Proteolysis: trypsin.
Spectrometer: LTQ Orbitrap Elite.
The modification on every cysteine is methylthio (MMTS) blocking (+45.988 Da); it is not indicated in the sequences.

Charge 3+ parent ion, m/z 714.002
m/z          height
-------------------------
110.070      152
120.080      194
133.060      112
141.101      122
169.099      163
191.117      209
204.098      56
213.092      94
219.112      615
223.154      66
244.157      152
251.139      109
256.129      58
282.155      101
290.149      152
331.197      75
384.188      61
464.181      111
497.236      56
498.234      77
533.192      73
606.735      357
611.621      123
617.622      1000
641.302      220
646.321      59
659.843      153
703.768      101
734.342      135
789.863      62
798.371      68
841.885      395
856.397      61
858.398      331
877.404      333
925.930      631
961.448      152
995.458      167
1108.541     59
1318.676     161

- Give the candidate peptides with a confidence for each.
  FAAPASQCPIIHPDWESPK [very strong, 99%]

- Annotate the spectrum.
  immonium H 110.070, immonium F 120.080, a2 191.117, b2 219.112, internal-PAS 256.129, b3 290.149, y3 331.197, internal-PASQ 384.188, y8++ 498.234, y16+++ 617.622, y17+++ 641.302, y5 646.321, y11++ 659.843, y12++ 734.342, y13-NH3++ 789.863, y13++ 798.371, y14++ 841.885, y7 858.398, y15++ 877.404, y16++ 925.930, y17++ 961.448, y8 995.458, y9 1108.541, y11 1318.676